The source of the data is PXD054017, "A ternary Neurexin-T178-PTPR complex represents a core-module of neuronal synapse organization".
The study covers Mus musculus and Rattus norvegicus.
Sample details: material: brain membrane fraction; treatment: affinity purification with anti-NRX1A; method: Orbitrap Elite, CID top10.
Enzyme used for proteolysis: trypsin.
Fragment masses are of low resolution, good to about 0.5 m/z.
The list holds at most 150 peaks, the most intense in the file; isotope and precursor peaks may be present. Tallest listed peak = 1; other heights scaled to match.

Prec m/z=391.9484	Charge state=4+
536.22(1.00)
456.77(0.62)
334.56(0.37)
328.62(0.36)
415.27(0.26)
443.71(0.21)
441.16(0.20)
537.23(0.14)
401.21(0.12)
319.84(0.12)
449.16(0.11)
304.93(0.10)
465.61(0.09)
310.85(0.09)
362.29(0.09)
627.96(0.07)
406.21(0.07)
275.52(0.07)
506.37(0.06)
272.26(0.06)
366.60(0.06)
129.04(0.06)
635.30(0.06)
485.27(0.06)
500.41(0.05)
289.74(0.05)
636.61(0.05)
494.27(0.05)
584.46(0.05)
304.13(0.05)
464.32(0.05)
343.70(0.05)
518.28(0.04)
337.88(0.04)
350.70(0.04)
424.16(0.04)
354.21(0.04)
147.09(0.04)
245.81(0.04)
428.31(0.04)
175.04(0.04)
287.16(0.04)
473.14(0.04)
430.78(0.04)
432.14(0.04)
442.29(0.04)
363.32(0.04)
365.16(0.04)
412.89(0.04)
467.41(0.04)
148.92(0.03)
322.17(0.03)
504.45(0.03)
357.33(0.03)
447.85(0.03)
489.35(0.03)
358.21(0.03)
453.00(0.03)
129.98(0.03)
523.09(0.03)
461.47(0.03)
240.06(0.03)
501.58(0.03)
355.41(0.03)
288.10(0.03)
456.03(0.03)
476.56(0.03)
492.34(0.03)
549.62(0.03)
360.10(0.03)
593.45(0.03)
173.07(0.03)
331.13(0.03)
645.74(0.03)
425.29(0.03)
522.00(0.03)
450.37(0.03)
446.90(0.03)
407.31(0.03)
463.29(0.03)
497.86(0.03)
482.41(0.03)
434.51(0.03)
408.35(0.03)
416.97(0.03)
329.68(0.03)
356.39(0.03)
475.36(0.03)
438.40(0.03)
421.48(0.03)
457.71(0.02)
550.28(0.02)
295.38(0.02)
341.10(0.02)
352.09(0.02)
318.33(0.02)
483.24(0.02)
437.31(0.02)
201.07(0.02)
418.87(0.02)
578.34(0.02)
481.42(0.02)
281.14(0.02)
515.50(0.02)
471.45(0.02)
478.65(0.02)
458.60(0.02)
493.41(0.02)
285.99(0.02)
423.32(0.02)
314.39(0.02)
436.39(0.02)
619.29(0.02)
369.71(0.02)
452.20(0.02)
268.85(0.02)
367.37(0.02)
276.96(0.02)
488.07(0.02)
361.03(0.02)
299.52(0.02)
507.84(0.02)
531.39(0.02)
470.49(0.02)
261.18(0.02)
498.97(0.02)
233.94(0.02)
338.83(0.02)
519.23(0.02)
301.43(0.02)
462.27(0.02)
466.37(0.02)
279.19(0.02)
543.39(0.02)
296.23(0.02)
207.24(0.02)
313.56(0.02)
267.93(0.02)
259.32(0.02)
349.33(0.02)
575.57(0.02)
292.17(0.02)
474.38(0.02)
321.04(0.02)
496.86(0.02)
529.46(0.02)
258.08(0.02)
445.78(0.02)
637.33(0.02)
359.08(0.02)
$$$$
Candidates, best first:
- FRHHGGHTVSSSQK | 99%
Precursor error: -0.6 ppm
Fragment matches:
y1	147.09
b2	304.13
y9³⁺ or b8³⁺	310.85
y3	362.29
b7²⁺	415.27
b3	441.16
b3 isotope	442.29
y4	449.16
b8-H2O²⁺ or y9-H2O²⁺	456.77
y9²⁺ or b8²⁺	465.61
y5	536.22
y5 isotope	537.23